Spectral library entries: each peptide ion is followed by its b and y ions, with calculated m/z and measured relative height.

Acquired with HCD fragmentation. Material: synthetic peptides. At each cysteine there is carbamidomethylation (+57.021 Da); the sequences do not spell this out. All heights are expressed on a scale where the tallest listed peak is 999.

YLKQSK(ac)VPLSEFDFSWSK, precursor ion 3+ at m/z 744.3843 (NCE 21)
[234.145, 20] "y2",[277.155, 60] "b2",[395.727, 170] "b6^2+",[420.224, 20] "y3",[445.261, 230] "b7^2+",[493.787, 140] "b8^2+",[507.256, 20] "y4",[550.329, 150] "b9^2+",[593.845, 60] "b10^2+",[654.325, 60] "y5",
[658.366, 70] "b11^2+",[671.819, 999] "y11^2+",[721.354, 90] "y12^2+",[731.901, 20] "b12^2+",[769.352, 80] "y6",[790.446, 130] "b6",[889.514, 589] "b7",[913.952, 20] "y15^2+",[916.420, 170] "y7",[977.999, 80] "y16^2+",
[1045.463, 100] "y8",[1099.651, 10] "b9",[1132.495, 380] "y9",[1245.579, 50] "y10",[1342.631, 350] "y11",[1441.700, 10] "y12"

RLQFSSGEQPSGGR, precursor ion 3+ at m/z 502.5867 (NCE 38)
[175.119, 70] "y1",[199.629, 10] "b3^2+",[232.140, 20] "y2",[237.127, 140] "y5^2+",[270.192, 50] "b2",[289.162, 100] "y3",[316.679, 10] "b5^2+",[376.194, 280] "y4",[398.251, 230] "b3",[473.247, 999] "y5",
[545.319, 130] "b4",[601.305, 70] "y6",[632.352, 100] "b5",[719.383, 100] "b6",[776.405, 240] "b7",[787.369, 20] "y8",[874.401, 20] "y9",[905.448, 230] "b8",[1033.506, 30] "b9"

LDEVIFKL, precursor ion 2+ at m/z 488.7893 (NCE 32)
[132.102, 140] "y1",[229.118, 999] "b2",[260.197, 789] "y2",[260.678, 30] "y4^2+",[358.161, 480] "b3",[407.265, 689] "y3",[457.229, 440] "b4",[520.349, 360] "y4",[570.313, 40] "b5",[619.418, 220] "y5",
[748.460, 330] "y6",[845.477, 50] "b7",[863.487, 500] "y7"

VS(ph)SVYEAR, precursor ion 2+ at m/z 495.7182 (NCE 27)
[175.119, 90] "y1",[246.156, 330] "y2",[267.074, 150] "b2",[269.635, 40] "y4^2+",[319.169, 80] "y5^2+",[375.199, 240] "y3",[453.174, 20] "b4",[538.262, 999] "y4",[637.330, 270] "y5",[724.362, 470] "y6",
[891.361, 220] "y7"

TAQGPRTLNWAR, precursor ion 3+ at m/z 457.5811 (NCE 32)
[173.092, 160] "b2",[175.119, 190] "y1",[246.156, 160] "y2",[306.167, 60] "b6^2+",[432.235, 60] "y3",[507.286, 100] "y8^2+",[535.796, 579] "y9^2+",[546.278, 70] "y4",[599.826, 999] "y10^2+",[611.326, 80] "b6",
[635.344, 370] "y11^2+",[659.362, 40] "y5",[760.410, 40] "y6"

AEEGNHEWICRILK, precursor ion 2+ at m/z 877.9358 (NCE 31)
[147.113, 187] "y1",[201.087, 270] "b2",[260.197, 229] "y2",[330.130, 83] "b3",[373.281, 104] "y3",[387.151, 21] "b4",[501.194, 52] "b5",[529.382, 229] "y4",[627.842, 385] "y9^2+",[638.253, 500] "b6",
[684.864, 135] "y10^2+",[689.413, 635] "y5",[691.799, 843] "b11^2+",[713.375, 510] "y11^2+",[748.341, 926] "b12^2+",[767.295, 677] "b7",[777.896, 708] "y12^2+",[802.497, 489] "y6",[804.883, 999] "b13^2+",[842.417, 135] "y13^2+",
[953.375, 323] "b8",[988.576, 947] "y7",[1066.459, 250] "b9",[1117.619, 656] "y8",[1226.490, 52] "b10",[1254.678, 260] "y9",[1368.720, 52] "y10",[1382.591, 62] "b11",[1425.742, 83] "y11",[1495.675, 42] "b12",
[1554.785, 52] "y12",[1608.759, 42] "b13"

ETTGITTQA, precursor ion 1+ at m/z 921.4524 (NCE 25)
[218.114, 551] "y2",[231.098, 46] "b2",[319.161, 379] "y3",[332.145, 69] "b3",[389.167, 517] "b4",[420.209, 999] "y4",[502.251, 976] "b5",[533.293, 115] "y5",[590.314, 172] "y6",[603.298, 689] "b6",
[691.362, 379] "y7",[704.346, 425] "b7",[832.405, 597] "b8"

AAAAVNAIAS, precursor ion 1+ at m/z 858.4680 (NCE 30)
[214.119, 400] "b3",[285.156, 999] "b4",[384.224, 350] "b5",[498.267, 380] "b6",[569.304, 819] "b7",[682.388, 210] "b8",[753.425, 60] "b9"

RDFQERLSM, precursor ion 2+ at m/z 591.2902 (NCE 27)
[150.058, 270] "y1",[237.090, 689] "y2",[272.135, 809] "b2",[338.656, 80] "b5^2+",[350.174, 100] "y3",[416.707, 909] "b6^2+",[419.204, 190] "b3",[473.249, 370] "b7^2+",[506.276, 529] "y4",[516.765, 659] "b8^2+",
[547.262, 410] "b4",[676.305, 599] "b5",[763.377, 80] "y6",[910.445, 999] "y7",[1025.472, 410] "y8"

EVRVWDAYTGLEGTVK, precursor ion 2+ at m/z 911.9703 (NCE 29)
[147.113, 833] "y1",[246.181, 500] "y2",[404.250, 666] "y4",[533.293, 333] "y5",[703.398, 333] "y7",[785.394, 999] "b6",[847.449, 833] "y15^2+",[856.431, 333] "b7",[1019.495, 166] "b8",[1038.547, 500] "y10",
[1120.542, 333] "b9",[1177.564, 333] "b10",[1290.648, 500] "b11",[1419.690, 500] "b12",[1577.759, 166] "b14",[1676.828, 166] "b15"

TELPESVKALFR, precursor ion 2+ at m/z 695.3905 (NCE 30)
[175.119, 50] "y1",[231.098, 539] "b2",[322.187, 30] "y2",[344.182, 80] "b3",[410.756, 40] "y7^2+",[435.271, 20] "y3",[475.277, 20] "y8^2+",[506.309, 70] "y4",[523.803, 999] "y9^2+",[580.345, 390] "y10^2+",
[634.404, 80] "y5",[644.867, 20] "y11^2+",[733.472, 40] "y6",[820.504, 100] "y7",[949.547, 70] "y8",[1046.599, 629] "y9",[1159.683, 50] "y10"

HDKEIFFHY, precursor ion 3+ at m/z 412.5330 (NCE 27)
[182.081, 500] "y1",[191.098, 40] "b3^2+",[253.093, 390] "b2",[255.619, 400] "b4^2+",[307.142, 130] "y4^2+",[312.161, 320] "b5^2+",[319.140, 859] "y2",[363.684, 40] "y5^2+",[381.188, 230] "b3",[385.695, 90] "b6^2+",
[459.229, 60] "b7^2+",[466.208, 490] "y3",[510.231, 380] "b4",[527.759, 519] "b8^2+",[549.766, 80] "y8^2+",[613.277, 999] "y4",[623.315, 80] "b5",[726.361, 230] "y5",[770.383, 80] "b6",[855.404, 60] "y6",
[917.452, 170] "b7"

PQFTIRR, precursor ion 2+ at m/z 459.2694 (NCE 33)
[175.119, 999] "y1",[226.119, 559] "b2",[331.220, 40] "y2",[346.714, 90] "y5^2+",[373.187, 60] "b3",[410.743, 240] "y6^2+",[444.304, 40] "y3",[545.352, 120] "y4",[692.420, 290] "y5",[743.420, 210] "b6",
[820.479, 170] "y6"

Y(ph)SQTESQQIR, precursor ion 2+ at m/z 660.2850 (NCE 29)
[175.119, 240] "y1",[288.203, 240] "y2",[331.069, 200] "b2",[416.262, 210] "y3",[459.128, 270] "b3",[495.254, 80] "y8^2+",[538.770, 20] "y9^2+",[544.320, 190] "y4",[560.175, 180] "b4",[631.352, 949] "y5",
[689.218, 20] "b5",[760.395, 619] "y6",[861.442, 999] "y7",[989.501, 110] "y8",[1032.367, 20] "b8",[1076.533, 30] "y9"